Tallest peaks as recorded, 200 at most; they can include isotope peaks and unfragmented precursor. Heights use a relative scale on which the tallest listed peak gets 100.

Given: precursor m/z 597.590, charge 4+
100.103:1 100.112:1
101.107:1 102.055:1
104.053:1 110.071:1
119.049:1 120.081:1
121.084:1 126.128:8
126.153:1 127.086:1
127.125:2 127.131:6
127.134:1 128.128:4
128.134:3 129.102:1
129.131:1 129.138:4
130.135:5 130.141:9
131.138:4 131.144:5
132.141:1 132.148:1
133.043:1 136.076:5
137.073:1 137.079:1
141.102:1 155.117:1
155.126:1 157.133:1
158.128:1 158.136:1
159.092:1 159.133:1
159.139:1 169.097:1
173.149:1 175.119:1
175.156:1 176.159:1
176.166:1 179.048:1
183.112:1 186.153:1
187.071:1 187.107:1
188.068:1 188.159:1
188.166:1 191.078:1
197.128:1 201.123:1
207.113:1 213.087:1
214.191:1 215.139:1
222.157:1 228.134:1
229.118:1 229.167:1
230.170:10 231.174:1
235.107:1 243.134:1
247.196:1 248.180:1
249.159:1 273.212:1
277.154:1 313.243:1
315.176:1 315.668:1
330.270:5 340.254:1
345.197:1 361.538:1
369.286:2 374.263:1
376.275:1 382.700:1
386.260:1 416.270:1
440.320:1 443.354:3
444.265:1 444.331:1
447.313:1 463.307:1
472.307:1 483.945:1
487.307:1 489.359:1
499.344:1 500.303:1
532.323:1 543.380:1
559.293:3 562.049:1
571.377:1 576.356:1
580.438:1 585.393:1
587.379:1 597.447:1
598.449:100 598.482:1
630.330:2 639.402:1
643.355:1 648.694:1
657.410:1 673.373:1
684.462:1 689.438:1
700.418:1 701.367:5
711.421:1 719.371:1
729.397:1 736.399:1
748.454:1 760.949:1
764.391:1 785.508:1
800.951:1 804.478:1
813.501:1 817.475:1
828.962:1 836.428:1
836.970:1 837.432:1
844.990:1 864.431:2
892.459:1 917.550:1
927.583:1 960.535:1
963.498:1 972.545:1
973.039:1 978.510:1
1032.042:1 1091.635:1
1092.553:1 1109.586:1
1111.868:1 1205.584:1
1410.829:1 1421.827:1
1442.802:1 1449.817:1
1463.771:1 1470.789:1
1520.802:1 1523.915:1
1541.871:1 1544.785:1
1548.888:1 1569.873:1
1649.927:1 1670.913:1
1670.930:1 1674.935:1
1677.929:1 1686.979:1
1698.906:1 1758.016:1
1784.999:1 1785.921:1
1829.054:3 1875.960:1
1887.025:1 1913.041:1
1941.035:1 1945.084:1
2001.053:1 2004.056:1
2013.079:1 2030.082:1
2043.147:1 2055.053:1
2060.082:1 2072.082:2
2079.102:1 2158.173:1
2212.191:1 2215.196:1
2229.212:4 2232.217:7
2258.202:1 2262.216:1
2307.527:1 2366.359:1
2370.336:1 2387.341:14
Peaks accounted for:
376.275 y1
447.313 y2
576.356 y3
689.438 y4
1410.829 y8
1523.915 y9
1686.979 y10
1758.016 y11
1829.054 y12
972.545 y13^2
648.694 y13^3
2043.147 y14
345.197 b1
444.265 b2
559.293 b3
630.330 b4
701.367 b5
864.431 b6
1698.906 b11
1941.035 b13
416.270 a2
673.373 a5
1670.913 a11
1913.041 a13
2387.341 precursor
571.377 internal NK(+229.16)V
585.393 internal LNK(+229.16)
684.462 internal LNK(+229.16)V
748.454 internal YLNK(+229.16)
102.055 imm(E)
136.076 imm(Y)
230.170 whole tag
126.128 tag reporter
127.125 tag reporter
127.131 tag reporter
127.134 tag reporter
128.128 tag reporter
128.134 tag reporter
129.131 tag reporter
129.138 tag reporter
130.135 tag reporter
130.141 tag reporter
131.138 tag reporter
131.144 tag reporter
132.141 tag reporter M+1
132.148 tag reporter M+1
137.079 imm(Y) M+1
231.174 whole tag M+1
973.039 y13^2 M+1
Shortlist:
1. (+229.16)-DVDAAYLNK(+229.16)VELEAK(+229.16) plus a sodium ion in place of a proton (+21.982 Da), site not determined	90%
Organism: Homo sapiens
Observed mass: 2386.331 Da

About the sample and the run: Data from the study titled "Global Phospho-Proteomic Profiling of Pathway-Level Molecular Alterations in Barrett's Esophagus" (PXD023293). Sample species: Homo sapiens. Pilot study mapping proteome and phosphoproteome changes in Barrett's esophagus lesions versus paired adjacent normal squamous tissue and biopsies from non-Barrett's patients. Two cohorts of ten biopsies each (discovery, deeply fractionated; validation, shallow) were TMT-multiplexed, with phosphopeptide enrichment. Sample conditions: material: esophageal biopsy; multiplexed: Barrett's esophagus, paired adjacent normal and non-Barrett's control biopsies. Proteins were proteolysed with trypsin. Instrument for these spectra: Q Exactive HF-X. The peak lists were processed by MaxQuant, which moves fragments of known charge to their 1+ m/z.